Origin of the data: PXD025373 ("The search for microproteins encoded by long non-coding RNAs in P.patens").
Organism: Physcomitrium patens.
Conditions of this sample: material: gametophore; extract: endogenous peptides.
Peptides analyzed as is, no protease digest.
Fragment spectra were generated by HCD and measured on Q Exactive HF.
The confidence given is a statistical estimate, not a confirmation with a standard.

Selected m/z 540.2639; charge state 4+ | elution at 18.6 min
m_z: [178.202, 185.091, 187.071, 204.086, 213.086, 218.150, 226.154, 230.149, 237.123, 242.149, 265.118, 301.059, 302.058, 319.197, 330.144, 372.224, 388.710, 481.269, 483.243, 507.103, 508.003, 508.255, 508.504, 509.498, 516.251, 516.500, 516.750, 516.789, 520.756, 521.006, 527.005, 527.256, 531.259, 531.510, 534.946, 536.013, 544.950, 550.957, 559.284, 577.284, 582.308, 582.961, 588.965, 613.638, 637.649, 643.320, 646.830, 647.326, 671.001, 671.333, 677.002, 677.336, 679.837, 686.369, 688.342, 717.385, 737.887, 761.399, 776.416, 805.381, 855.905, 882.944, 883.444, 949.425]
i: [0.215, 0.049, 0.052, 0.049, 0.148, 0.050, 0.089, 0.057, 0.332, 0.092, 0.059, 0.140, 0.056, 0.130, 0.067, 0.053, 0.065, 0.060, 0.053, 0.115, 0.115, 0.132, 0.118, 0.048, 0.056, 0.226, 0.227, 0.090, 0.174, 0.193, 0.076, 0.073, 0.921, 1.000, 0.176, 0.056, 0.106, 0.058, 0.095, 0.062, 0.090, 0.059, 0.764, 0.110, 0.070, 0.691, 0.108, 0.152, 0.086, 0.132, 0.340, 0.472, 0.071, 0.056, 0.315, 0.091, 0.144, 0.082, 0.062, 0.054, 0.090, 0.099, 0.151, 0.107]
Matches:
1. [Acetyl]-STYDQTKEMAGKKAEETKA, probability 99%
Precursor mass error: +0.2 ppm; Matched intensity: 39%; Bond coverage: 13 of 18; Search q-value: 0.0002; Source protein: Uncharacterized protein (LOC112289949, A9SU24); Position in protein: 2-20; Protein's organism: Physcomitrium patens; Neutral mass: 2157.026 Da
Interpreted peaks: b(2)-H2O 213.086, y(2) 218.150, y(3) 319.197, y(7)++ 388.710, y(9)++ 481.269, y(18)++++ 508.003, y(18)++++ isotope 508.255, y(18)++++ 2nd isotope 508.504, y(10)++ 516.789, y(5) 577.284, y(11)++ 582.308, y(16)+++ 588.965, y(17)+++ 643.320, y(12)++ 646.830, y(12)++ isotope 647.326, y(18)+++ 677.002, y(18)+++ isotope 677.336, y(14)++ 761.399, y(7) 776.416, b(15)++ 855.905, y(16)++ 882.944, y(16)++ isotope 883.444